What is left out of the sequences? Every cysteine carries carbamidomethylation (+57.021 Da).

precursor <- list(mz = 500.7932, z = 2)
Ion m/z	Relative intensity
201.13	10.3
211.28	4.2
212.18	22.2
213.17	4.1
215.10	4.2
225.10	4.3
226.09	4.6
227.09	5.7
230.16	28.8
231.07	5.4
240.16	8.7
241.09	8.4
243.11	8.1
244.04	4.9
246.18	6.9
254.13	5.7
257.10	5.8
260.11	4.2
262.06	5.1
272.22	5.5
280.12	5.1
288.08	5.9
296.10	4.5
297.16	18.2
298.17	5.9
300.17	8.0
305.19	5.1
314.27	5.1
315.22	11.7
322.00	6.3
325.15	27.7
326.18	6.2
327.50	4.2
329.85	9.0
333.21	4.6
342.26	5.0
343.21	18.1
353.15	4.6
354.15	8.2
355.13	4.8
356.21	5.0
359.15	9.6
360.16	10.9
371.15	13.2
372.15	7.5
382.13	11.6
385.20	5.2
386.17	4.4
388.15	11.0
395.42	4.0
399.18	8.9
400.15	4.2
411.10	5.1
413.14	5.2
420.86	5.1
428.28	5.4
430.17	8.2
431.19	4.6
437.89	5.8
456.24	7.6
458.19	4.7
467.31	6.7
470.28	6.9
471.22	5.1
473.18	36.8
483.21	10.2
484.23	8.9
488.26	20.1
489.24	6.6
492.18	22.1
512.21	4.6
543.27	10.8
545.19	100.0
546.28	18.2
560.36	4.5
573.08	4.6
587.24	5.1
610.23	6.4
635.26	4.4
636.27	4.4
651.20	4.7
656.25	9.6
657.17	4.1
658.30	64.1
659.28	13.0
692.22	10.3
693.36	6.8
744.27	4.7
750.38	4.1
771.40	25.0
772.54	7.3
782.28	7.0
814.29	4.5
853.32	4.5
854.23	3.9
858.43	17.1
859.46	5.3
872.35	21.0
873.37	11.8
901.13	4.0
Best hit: AASLIGGANVK
Probability: 0.99
Chemical formula: C43H77N13O14
Calculated monoisotopic mass: 999.5713 Da
Mass error: +0.6 ppm
Intensity explained: 41%
Bond coverage: 8 of 10
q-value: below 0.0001
Protein: Probable ATP-dependent RNA helicase YfmL (yfmL, O34750)
Position in protein: 103-113
Observed mass: 999.572 Da
Annotation:
  230.16 b3+
  246.18 y2+
  315.22 a4+
  325.15 b4-H2O+
  329.85 y7++
  343.21 b4+
  360.16 y3+
  431.19 y4+
  456.24 b5+
  488.26 y5+
  489.24 y5+ iso1
  545.19 y6+
  546.28 y6+ iso1
  658.30 y7+
  659.28 y7+ iso1
  771.40 y8+
  772.54 y8+ iso1
  858.43 y9+
  859.46 y9+ iso1

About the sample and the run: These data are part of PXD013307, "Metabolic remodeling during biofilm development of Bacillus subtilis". The sample comes from Bacillus subtilis subsp. subtilis NCIB 3610 = ATCC 6051 = DSM 10. Recorded for this sample: strain: NCIB 3610; material: pellicle biofilm cells; time: 28 h. Proteins were cut into peptides with trypsin. Fragment ions were generated by HCD. Expect fragment mass errors of up to 0.5 m/z.